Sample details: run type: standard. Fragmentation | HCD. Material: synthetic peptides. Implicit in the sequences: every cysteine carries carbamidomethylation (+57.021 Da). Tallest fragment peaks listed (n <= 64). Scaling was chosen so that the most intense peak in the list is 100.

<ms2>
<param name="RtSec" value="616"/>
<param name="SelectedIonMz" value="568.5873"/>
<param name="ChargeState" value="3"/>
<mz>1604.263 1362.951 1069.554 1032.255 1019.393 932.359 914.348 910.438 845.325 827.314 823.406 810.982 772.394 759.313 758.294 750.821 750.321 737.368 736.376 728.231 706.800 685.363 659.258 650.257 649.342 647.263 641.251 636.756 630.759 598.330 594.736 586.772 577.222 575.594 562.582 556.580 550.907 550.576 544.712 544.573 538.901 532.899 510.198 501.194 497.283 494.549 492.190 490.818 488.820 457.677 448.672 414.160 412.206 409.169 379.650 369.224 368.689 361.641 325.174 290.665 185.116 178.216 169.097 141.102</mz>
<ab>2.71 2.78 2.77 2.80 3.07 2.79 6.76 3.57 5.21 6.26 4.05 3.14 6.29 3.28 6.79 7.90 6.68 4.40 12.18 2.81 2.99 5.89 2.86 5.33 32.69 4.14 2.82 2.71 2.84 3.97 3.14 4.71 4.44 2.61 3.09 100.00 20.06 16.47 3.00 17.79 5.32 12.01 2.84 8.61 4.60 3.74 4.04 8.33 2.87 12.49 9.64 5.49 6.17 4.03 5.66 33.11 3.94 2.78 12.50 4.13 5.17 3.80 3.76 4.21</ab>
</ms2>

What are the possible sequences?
{"APSSGDDQSSSSTQPPR": 0.99}

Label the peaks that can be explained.
ion	m/z
a2	141.102
b2	169.097
y3++	185.116
y5-H2O++	290.665
y3	369.224
y4	497.283
parent-H2O+++	562.582
y5	598.330
y6	685.363
b8	758.294
y7	772.394
b9-H2O	827.314
b9	845.325
b10-H2O	914.348
b10	932.359
b11	1019.393

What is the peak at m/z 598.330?
That's y5 at m/z 598.330, in other words the last 5 residues (TQPPR), charge 1+.